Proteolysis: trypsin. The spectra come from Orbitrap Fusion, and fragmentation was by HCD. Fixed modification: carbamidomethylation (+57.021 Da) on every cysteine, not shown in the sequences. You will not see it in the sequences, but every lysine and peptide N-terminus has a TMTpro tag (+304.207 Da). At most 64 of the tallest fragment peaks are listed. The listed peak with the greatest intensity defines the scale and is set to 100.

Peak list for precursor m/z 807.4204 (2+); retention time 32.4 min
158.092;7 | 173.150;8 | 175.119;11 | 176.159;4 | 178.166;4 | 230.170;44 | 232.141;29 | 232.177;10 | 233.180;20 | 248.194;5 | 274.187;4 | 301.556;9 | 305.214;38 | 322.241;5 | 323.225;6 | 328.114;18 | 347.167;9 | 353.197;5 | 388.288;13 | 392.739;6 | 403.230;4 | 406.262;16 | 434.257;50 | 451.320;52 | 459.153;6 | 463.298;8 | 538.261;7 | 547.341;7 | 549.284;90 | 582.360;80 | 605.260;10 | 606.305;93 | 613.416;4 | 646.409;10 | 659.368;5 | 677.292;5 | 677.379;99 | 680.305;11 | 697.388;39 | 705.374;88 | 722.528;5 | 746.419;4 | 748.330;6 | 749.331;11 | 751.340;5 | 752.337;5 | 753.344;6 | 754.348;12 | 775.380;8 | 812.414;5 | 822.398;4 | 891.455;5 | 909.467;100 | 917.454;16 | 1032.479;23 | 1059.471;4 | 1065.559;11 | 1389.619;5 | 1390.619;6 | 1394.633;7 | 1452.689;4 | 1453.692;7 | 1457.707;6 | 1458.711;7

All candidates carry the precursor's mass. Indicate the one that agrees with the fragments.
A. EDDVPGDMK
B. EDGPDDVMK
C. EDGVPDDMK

Candidate C. A count of matched b and y ions gives 8 for A, 7 for B and 12 for C.

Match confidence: confident
Peak identities:
mz,ion
305.214,intact tag
328.114,internal-PDD
406.262,a1
434.257,b1
451.320,y1
459.153,internal-PDDM
549.284,b2
582.360,y2
606.305,b3
677.379,a4
697.388,y3
705.374,b4
812.414,y4
891.455,y5-H2O
909.467,y5
917.454,b6
1032.479,b7
1065.559,y7